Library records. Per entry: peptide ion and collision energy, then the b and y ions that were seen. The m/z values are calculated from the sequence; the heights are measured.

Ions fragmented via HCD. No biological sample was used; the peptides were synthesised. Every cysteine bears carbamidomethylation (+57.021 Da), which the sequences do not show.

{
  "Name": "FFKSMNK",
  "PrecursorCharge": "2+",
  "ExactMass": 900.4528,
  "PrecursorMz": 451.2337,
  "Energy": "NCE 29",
  "mz_array": [147.113, 261.156, 295.144, 304.165, 377.699, 392.196, 423.239, 479.228, 510.271, 607.323, 641.312, 754.392],
  "intensity_array": [24, 19, 14, 9, 29, 10, 3, 69, 5, 100, 4, 47],
  "assignment": ["y1", "y2", "b2", "y5++", "y6++", "y3", "b3", "y4", "b4", "y5", "b5", "y6"]
}

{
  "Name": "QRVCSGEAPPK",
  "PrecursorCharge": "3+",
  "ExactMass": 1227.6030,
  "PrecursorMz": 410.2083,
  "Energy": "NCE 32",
  "mz_array": [147.113, 171.113, 192.621, 206.631, 244.166, 272.637, 285.167, 341.218, 384.235, 412.255, 541.298, 544.266, 550.779, 598.320, 631.298, 685.352, 688.320, 817.362, 888.399],
  "intensity_array": [9, 6, 2, 2, 47, 2, 10, 100, 15, 27, 5, 7, 2, 11, 2, 10, 12, 13, 2],
  "assignment": ["y1", "y3++", "b3++", "y4++", "y2", "b4++", "b2", "y3", "b3", "y4", "y5", "b4", "y10++", "y6", "b5", "y7", "b6", "b7", "b8"]
}

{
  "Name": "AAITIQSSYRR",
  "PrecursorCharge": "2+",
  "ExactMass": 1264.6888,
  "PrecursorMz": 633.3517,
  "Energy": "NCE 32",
  "mz_array": [143.081, 175.119, 256.166, 357.213, 455.249, 505.773, 562.315, 581.315, 597.833, 668.347, 796.406, 909.490, 1010.538, 1091.584],
  "intensity_array": [20, 100, 19, 76, 21, 50, 44, 10, 9, 26, 40, 11, 38, 52],
  "assignment": ["b2", "y1", "b3", "b4", "y7++", "y8++", "y9++", "y4", "y10++", "y5", "y6", "y7", "y8", "b10"]
}

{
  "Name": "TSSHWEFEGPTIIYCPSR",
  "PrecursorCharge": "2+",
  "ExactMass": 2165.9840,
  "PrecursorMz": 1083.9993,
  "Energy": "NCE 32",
  "mz_array": [175.119, 359.204, 413.178, 519.234, 599.257, 682.298, 728.300, 795.382, 875.368, 946.443, 1004.411, 1061.432, 1106.566, 1163.588, 1292.630, 1439.699, 1568.741, 1754.821],
  "intensity_array": [6, 26, 58, 30, 47, 32, 51, 38, 25, 42, 31, 17, 52, 100, 56, 72, 59, 29],
  "assignment": ["y1", "y3", "b4", "y4", "b5", "y5", "b6", "y6", "b7", "y15++", "b8", "b9", "y9", "y10", "y11", "y12", "y13", "y14"]
}

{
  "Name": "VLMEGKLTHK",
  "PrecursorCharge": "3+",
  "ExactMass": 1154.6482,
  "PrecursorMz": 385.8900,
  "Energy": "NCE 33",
  "mz_array": [147.113, 213.160, 284.172, 342.214, 385.219, 406.735, 472.255, 498.303, 528.797, 626.398, 683.420, 812.462, 943.503],
  "intensity_array": [51, 19, 65, 16, 51, 18, 49, 39, 13, 13, 100, 89, 26],
  "assignment": ["y1", "b2", "y2", "y6++", "y3", "y7++", "y8++", "y4", "y9++", "y5", "y6", "y7", "y8"]
}

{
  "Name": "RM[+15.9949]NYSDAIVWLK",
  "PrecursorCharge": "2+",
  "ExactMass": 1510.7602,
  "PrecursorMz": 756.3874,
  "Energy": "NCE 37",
  "mz_array": [147.113, 260.197, 392.158, 418.187, 427.677, 446.276, 484.219, 533.753, 545.345, 581.250, 626.793, 668.282, 729.466, 783.309, 854.346, 967.430, 1066.499, 1208.631, 1252.578, 1365.662],
  "intensity_array": [87, 87, 10, 2, 21, 67, 6, 2, 17, 5, 9, 2, 5, 49, 100, 95, 91, 4, 13, 2],
  "assignment": ["y1", "y2", "b6++", "b3", "b7++", "y3", "b8++", "b9++", "y4", "b4", "b10++", "b5", "y6", "b6", "b7", "b8", "b9", "y10", "b10", "b11"]
}

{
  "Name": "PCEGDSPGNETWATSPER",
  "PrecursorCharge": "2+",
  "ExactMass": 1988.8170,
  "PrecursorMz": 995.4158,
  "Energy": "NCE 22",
  "mz_array": [175.119, 258.091, 387.133, 401.214, 444.155, 488.246, 559.182, 589.294, 646.214, 660.331, 743.266, 846.410, 866.874, 914.331, 946.889, 947.458, 1043.373, 1076.501, 1144.421, 1190.544, 1247.565, 1330.500, 1344.618, 1401.538, 1431.650, 1502.585, 1546.677, 1589.617, 1603.698, 1732.741, 1815.713],
  "intensity_array": [8, 24, 18, 33, 6, 33, 86, 18, 46, 33, 4, 15, 7, 6, 20, 20, 13, 13, 8, 4, 7, 13, 100, 8, 75, 13, 4, 9, 16, 19, 7],
  "assignment": ["y1", "b2", "b3", "y3", "b4", "y4", "b5", "y5", "b6", "y6", "b7", "y7", "y16++", "b9", "y17++", "y8", "b10", "y9", "b11", "y10", "y11", "b12", "y12", "b13", "y13", "b14", "y14", "b15", "y15", "y16", "b17"]
}

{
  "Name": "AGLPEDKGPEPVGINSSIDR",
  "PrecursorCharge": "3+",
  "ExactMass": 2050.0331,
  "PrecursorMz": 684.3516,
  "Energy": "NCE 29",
  "mz_array": [129.066, 175.119, 242.150, 290.146, 403.230, 490.262, 529.285, 577.294, 642.333, 691.337, 734.891, 768.389, 792.405, 804.421, 856.926, 861.442, 905.453, 960.511, 990.505, 994.484, 1057.564, 1190.605, 1247.627, 1283.659, 1340.680],
  "intensity_array": [2, 14, 14, 2, 2, 11, 40, 19, 4, 50, 6, 2, 12, 9, 12, 72, 100, 11, 3, 18, 21, 2, 4, 5, 7],
  "assignment": ["b2", "y1", "b3", "y2", "y3", "y4", "y10++", "y5", "y12++", "y6", "y14++", "b8", "y15++", "y7", "y16++", "y8", "y17++", "y9", "y19++", "b10", "y10", "b12", "b13", "y12", "y13"]
}

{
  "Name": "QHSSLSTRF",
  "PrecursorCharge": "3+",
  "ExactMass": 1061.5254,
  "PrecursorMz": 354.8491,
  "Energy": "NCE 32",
  "mz_array": [166.086, 266.125, 322.187, 353.157, 423.235, 440.189, 510.267, 623.351, 797.415],
  "intensity_array": [21, 12, 7, 6, 35, 10, 100, 5, 5],
  "assignment": ["y1", "b2", "y2", "b3", "y3", "b4", "y4", "y5", "y7"]
}

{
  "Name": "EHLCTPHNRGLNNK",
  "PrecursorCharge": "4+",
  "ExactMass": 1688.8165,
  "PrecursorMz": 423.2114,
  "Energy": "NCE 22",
  "mz_array": [267.109, 437.551, 475.246, 476.757, 515.244, 520.932, 525.284, 575.807, 655.823],
  "intensity_array": [29, 43, 100, 29, 57, 14, 71, 29, 14],
  "assignment": ["b2", "y11+++", "y12+++", "y8++", "b13+++", "y13+++", "y9++", "y10++", "y11++"]
}

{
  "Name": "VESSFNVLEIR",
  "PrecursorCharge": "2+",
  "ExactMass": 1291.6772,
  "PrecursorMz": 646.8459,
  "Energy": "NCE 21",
  "mz_array": [175.119, 229.118, 288.203, 316.150, 403.182, 417.246, 445.758, 530.330, 532.790, 550.251, 597.312, 629.398, 664.294, 743.441, 763.362, 876.446, 890.509, 977.541, 1005.489, 1064.573, 1118.573, 1193.616],
  "intensity_array": [10, 80, 14, 12, 4, 19, 2, 33, 15, 6, 8, 7, 4, 26, 9, 4, 18, 18, 4, 100, 2, 6],
  "assignment": ["y1", "b2", "y2", "b3", "b4", "y3", "y7++", "y4", "y9++", "b5", "y10++", "y5", "b6", "y6", "b7", "b8", "y7", "y8", "b9", "y9", "b10", "y10"]
}

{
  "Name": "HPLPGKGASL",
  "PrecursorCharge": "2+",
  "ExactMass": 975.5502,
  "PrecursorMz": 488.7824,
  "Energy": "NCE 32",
  "mz_array": [110.071, 132.102, 219.134, 235.119, 315.184, 315.690, 344.200, 348.203, 379.719, 420.253, 423.235, 475.287, 502.277, 532.309, 629.362, 630.372, 742.446, 758.431, 839.499],
  "intensity_array": [69, 6, 12, 36, 8, 3, 2, 10, 4, 6, 9, 5, 3, 7, 100, 25, 14, 3, 24],
  "assignment": ["Imm-H", "y1", "y2", "b2", "y7++", "b6++", "b7++", "b3", "b8++", "y9++", "b9++", "y5", "b5", "y6", "y7", "b6", "y8", "b8", "y9"]
}